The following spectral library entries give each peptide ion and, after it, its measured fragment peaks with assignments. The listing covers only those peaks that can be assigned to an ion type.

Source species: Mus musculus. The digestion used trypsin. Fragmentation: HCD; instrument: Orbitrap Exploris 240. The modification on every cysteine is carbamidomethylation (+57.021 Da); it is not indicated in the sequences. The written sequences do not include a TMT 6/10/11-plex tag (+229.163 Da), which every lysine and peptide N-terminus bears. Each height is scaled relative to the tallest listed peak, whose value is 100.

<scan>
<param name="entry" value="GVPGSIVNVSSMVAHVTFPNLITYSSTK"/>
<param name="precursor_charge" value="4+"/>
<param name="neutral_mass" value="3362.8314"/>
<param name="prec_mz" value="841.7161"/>
<mz_values>110.0711 120.0807 136.0756 184.1078 186.1238 212.1028 214.1186 230.1689 237.1233 265.1180 308.1716 325.1869 358.2664 376.2765 386.2607 477.3256 564.3576 609.3565 627.3688 633.3784 651.3893 712.4576 740.4520 814.4519 832.9538 839.5210 882.4872 897.4883 915.5002 924.0059 933.0120 953.5638 997.5414 1006.5457 1028.5859 1052.6301 1112.0929 1168.6371 1357.7430 1456.8025 1527.8438</mz_values>
<intensity_values>34 18 40 6 5 35 10 17 23 7 6 18 7 35 29 39 63 9 29 7 100 6 52 50 35 24 37 8 79 36 32 23 30 26 9 10 30 9 7 13 23</intensity_values>
<ion>"imm(H)" "imm(F)" "imm(Y)" "int(PN-CO)" "int(VN-CO)" "int(PN)" "int(VN)" "whole tag" "int(TY-CO)" "int(TY)" "int(VAH)" "int(PNL)" "a2+" "y1+" "b2+" "y2+" "y3+" "b5-H2O+" "b5+" "y4-H2O+" "y4+" "a6+" "b6+" "y5+" "b15++" "b7+" "b16++" "y6-H2O+" "y6+" "b17-H2O++" "b17++" "b8+" "b18-H2O++" "b18++" "y7+" "b9+" "b20++" "b21++" "b12+" "b13+" "b14+"</ion>
</scan>
Assignment confidence: very strong, 99%

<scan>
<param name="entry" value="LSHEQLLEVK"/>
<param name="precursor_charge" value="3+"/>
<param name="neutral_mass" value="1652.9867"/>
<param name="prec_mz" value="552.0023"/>
<mz_values>110.0711 230.1695 284.1758 315.2586 343.2536 348.6969 376.2752 403.7212 412.7262 430.2856 469.2659 475.3434 539.3486 567.3445 586.3755 604.3859 668.3914 696.3865 717.4692 824.4448 830.5533</mz_values>
<intensity_values>94 52 34 5 11 40 61 6 100 21 20 42 10 34 13 61 6 43 47 11 14</intensity_values>
<ion>"imm(H)" "whole tag" "b3++" "a1+" "b1+" "b4++" "y1+" "b5-H2O++" "b5++" "b2+" "b6++" "y2+" "a3+" "b3+" "y3-H2O+" "y3+" "a4+" "b4+" "y4+" "b5+" "y5+"</ion>
</scan>
Assignment confidence: very strong, 99%